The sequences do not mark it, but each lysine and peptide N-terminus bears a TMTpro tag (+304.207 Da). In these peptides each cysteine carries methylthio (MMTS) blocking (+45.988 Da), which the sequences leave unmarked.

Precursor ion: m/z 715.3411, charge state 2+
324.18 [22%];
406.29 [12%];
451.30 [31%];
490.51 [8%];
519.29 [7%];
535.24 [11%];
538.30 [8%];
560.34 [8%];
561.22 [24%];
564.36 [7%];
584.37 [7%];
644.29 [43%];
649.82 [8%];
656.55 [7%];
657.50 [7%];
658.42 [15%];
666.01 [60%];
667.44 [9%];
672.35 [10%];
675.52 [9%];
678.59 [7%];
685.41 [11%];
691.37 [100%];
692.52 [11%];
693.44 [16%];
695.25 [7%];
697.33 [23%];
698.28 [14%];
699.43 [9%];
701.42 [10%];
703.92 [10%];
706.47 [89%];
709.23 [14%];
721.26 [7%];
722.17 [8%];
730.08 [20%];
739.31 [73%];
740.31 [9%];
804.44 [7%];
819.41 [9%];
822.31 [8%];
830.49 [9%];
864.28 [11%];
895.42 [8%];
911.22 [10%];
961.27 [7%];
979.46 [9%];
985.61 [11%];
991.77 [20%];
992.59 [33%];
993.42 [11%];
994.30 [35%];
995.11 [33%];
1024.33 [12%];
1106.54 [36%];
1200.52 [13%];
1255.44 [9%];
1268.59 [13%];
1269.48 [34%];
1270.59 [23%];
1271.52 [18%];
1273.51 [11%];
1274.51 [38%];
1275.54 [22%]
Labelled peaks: 691.37 is b_4; 706.47 is prec-H2O++; 739.31 is y_6; 1106.54 is b_8; 324.18 is y_2; 1024.33 is y_9; 406.29 is b_1; 692.52 is b_4 isotope; 911.22 is y_8; 1255.44 is b_9; 740.31 is y_6 isotope; 819.41 is b_5; 722.17 is y_6-NH3; 519.29 is b_2; 721.26 is y_6-H2O
Potential peptides: {"TLGDQTGECR": "98%"}
Mods: only the fixed ones
Molecular formula: C50[13C]7H97N15[15N]2O21S2
Monoisotopic mass: 1428.6662 Da
Matched intensity: 35%
From protein: Tetratricopeptide repeat protein 28 (TTC28, Q96AY4)
Protein's organism: Homo sapiens
Neutral mass: 1428.668 Da
Order taken from the database: G3-D4, T6-E8

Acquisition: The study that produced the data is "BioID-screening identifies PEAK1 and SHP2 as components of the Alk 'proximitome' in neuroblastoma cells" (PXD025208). Derived from Homo sapiens. The study used BioID proximity labelling to identify proteins near the receptor tyrosine kinase ALK in neuroblastoma cells. Cells expressing inducible ALK-BirA* fusions were stimulated with ALKAL ligands with or without the ALK inhibitor lorlatinib. Biotinylated proteins were pulled down and quantified by TMT multiplexing. The protease here was trypsin. MS/MS on Orbitrap Fusion Lumos, fragmentation by CID. Fragment masses are of low resolution, good to about 0.5 m/z.